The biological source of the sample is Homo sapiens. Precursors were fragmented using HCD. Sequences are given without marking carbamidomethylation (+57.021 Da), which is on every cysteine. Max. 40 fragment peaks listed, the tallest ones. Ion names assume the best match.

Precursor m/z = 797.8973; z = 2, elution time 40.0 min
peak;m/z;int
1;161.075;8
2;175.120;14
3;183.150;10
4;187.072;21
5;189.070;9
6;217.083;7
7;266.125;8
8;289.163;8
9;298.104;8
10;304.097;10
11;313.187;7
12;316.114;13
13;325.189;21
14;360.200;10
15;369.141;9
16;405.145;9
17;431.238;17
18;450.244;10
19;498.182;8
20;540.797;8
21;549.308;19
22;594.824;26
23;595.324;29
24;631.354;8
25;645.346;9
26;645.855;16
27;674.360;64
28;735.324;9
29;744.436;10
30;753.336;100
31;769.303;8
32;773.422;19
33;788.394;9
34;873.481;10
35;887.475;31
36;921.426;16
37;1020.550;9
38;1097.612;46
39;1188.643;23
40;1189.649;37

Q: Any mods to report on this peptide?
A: Affirmative: cyclisation to pyroglutamate on the N-terminus.

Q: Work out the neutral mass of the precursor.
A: Neutral mass: 1593.780 Da; formula: (m/z − 1.00728) × 2.

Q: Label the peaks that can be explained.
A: 175.120 y1 | 289.163 y3 | 298.104 internal GEE-H2O | 316.114 internal GEE | 325.189 internal PLN | 360.200 y4 | 369.141 b4 | 431.238 y5 | 498.182 b5 | 540.797 y12-NH3(2+) | 549.308 y12(2+) | 674.360 y8 | 773.422 y9 | 887.475 y10 | 921.426 b9 | 1097.612 y12

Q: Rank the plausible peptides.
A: [-17.0265]-QAGEEPLNVGSVAAGGR
Confidence in the match: very high
Next best: none close

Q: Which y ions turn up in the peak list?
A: y1, y3, y4, y5, y8, y9, y10 and y12.